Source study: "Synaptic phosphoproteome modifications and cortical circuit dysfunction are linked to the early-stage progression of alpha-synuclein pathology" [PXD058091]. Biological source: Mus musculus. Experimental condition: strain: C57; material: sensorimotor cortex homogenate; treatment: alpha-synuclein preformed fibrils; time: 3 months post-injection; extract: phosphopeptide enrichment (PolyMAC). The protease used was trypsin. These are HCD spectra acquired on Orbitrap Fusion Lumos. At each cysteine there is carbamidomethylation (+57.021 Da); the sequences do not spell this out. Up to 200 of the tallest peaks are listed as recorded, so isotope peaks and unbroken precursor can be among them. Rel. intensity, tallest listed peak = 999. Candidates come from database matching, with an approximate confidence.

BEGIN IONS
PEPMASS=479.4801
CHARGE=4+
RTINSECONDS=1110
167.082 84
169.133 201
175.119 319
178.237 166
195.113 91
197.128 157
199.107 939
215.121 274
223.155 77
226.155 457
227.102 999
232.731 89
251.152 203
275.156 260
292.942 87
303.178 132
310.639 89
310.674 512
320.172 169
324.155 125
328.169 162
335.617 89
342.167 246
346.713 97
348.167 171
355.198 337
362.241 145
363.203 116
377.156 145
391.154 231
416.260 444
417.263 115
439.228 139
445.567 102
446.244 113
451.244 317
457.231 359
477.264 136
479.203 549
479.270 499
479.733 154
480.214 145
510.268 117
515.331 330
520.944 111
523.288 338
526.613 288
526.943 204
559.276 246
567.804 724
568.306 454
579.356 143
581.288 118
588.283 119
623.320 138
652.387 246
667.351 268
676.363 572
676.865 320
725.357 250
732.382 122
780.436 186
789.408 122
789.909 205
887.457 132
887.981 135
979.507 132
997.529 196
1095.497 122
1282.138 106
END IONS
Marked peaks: 175.119 [y1], 223.155 [a2], 251.152 [b2], 303.178 [y2], 320.172 [b3-H3PO4], 324.155 [int PEP], 342.167 [b6-H3PO4^2], 391.154 [b6^2], 416.260 [y3], 417.263 [y3 13C], 446.244 [y7-NH3^2], 457.231 [b4-H3PO4], 510.268 [y8-H2O^2], 515.331 [y4], 567.804 [y9^2], 568.306 [y9^2 13C], 623.320 [y10-H2O^2], 652.387 [y5]
Possible identities:
  HLS(ph)HPEPEQQHVIQR, confident
Modifications: phosphorylation on S3; Chemical formula: C79H124N27O27P; Protein: Apoptotic chromatin condensation inducer in the nucleus (Acin1, Q9JIX8); Organism: Mus musculus; Order not shown by the fragments: H1-L2, S3-E6, P7-Q10